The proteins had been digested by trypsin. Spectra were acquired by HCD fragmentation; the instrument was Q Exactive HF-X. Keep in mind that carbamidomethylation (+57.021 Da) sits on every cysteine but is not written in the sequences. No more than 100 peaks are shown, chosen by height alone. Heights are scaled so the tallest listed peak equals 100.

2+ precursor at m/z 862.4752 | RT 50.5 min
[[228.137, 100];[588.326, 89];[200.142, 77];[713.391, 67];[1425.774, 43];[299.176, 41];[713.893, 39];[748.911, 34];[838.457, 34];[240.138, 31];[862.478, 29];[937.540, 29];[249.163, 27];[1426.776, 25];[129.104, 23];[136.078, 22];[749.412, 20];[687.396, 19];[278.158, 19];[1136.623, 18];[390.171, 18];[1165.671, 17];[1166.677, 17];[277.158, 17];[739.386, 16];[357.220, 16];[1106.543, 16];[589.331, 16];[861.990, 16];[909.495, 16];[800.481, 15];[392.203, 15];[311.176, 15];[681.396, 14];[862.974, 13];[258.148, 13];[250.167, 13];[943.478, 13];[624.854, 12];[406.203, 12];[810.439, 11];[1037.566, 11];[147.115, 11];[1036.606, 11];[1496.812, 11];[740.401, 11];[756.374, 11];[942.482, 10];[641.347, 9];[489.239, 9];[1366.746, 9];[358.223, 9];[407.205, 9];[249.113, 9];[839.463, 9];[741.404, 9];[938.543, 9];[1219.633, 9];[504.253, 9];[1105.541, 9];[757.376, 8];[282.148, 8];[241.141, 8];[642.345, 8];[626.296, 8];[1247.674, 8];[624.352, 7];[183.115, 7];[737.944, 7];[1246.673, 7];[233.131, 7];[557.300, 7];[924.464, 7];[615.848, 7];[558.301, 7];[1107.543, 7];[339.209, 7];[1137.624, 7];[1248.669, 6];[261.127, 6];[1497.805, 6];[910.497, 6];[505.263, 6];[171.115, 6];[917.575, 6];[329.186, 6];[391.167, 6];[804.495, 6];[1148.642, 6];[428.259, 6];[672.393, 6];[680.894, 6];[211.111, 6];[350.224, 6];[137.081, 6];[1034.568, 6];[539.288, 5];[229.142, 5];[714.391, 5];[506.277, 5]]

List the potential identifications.
NIAPYEVHLVPVNMK
Assignment confidence: firm, 99%

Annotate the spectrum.
228.14 is b2; 588.33 is y5; 200.14 is a2; 713.39 is y12++; 1425.77 is y12; 299.18 is b3; 713.89 is y12++ isotope; 748.91 is y13++; 862.48 is prec++; 937.54 is y8; 1426.78 is y12 isotope; 129.10 is y1-H2O; 136.08 is imm Y; 749.41 is y13++ isotope; 687.40 is y6; 278.16 is y2; 1136.62 is b10; 390.17 is int. PYE; 739.39 is int. PYEVHL; 589.33 is y5 isotope; 800.48 is y7; 392.20 is y3; 311.18 is int. PVN; 862.97 is prec++ isotope; 147.12 is y1; 1036.61 is y9; 1496.81 is y13; 740.40 is y13-NH3++; 489.24 is int. PYEV; 938.54 is y8 isotope; 282.15 is b3-NH3; 924.46 is b8; 1137.62 is b10 isotope; 261.13 is y2-NH3; 1497.81 is y13 isotope; 211.11 is b2-NH3; 350.22 is int. VHL; 137.08 is imm Y isotope; 229.14 is b2 isotope; 714.39 is y12++ 2nd isotope

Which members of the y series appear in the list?
y1, y2, y3, y5, y6, y7, y8, y9, y12 and y13.

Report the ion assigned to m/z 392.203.
m/z 392.203 is due to y3, that is, the last 3 residues (NMK), charge 1+.

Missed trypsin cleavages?
None were missed.

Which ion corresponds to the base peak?
At m/z 228.137: b2, corresponding to the first 2 residues (NI), charge 1+.